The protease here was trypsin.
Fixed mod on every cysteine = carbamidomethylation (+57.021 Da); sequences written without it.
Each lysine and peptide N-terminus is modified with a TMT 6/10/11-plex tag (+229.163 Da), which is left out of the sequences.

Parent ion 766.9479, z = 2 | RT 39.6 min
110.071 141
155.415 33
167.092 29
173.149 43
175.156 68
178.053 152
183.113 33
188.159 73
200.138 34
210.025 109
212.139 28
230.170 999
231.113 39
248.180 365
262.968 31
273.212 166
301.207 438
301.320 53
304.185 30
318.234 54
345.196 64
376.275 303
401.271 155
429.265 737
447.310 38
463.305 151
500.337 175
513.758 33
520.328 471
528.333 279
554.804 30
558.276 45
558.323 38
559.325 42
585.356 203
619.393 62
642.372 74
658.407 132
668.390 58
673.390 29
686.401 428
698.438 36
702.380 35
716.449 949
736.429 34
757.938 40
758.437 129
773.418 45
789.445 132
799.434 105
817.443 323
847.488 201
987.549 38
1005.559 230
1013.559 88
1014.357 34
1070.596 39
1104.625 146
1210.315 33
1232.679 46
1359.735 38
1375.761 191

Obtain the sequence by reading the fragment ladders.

The neutral mass is 1531.881 Da for the 2+ precursor at m/z 766.9479.

y fragments, read from the C-terminus, starting with one water and one proton (19.018):
y1 376.275: +357.257 = K(+229.16)
y2 463.305: +87.030 = S
y3 520.328: +57.023 = G
y4 619.393: +99.065 = V
y5 716.449: +97.056 = P
y6 847.488: +131.039 = M
y8 1005.559: +158.071 = possibly A + S, or G + T
y9 1104.625: +99.066 = V
y10 1232.679: +128.054 = Q
Step from the last y ion to MH+: 300.21 = A with the terminal +229.16

b series, read from the N-terminus, beginning at a proton (1.007):
b1 301.207: +300.200 = A with the terminal +229.16
b2 429.265: +128.058 = Q
b3 528.333: +99.068 = V
b4 585.356: +57.023 = G
b5 686.401: +101.045 = T
b6 817.443: +131.042 = M
b8 1013.559: +196.116 = possibly P + V
The gap from the last b ion to the whole peptide (MH+, less water) is 501.32, which corresponds to an unresolved gap

This spectrum was matched to AQVGTMPVGSK, which has a computed mass of 1531.880 Da.

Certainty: 0.99
Labelled peaks:
376.28 → y(1)
463.31 → y(2)
520.33 → y(3)
619.39 → y(4)
716.45 → y(5)
847.49 → y(6)
1005.56 → y(8)
1104.63 → y(9)
1232.68 → y(10)
301.21 → b(1)
429.27 → b(2)
528.33 → b(3)
585.36 → b(4)
686.40 → b(5)
817.44 → b(6)
1013.56 → b(8)
698.44 → y(5)-H2O
987.55 → y(8)-H2O
668.39 → b(5)-H2O
799.43 → b(6)-H2O
273.21 → a(1)
401.27 → a(2)
500.34 → a(3)
658.41 → a(5)
789.45 → a(6)
757.94 → p-H2O²⁺
758.44 → p-NH3²⁺
230.17 → tag ion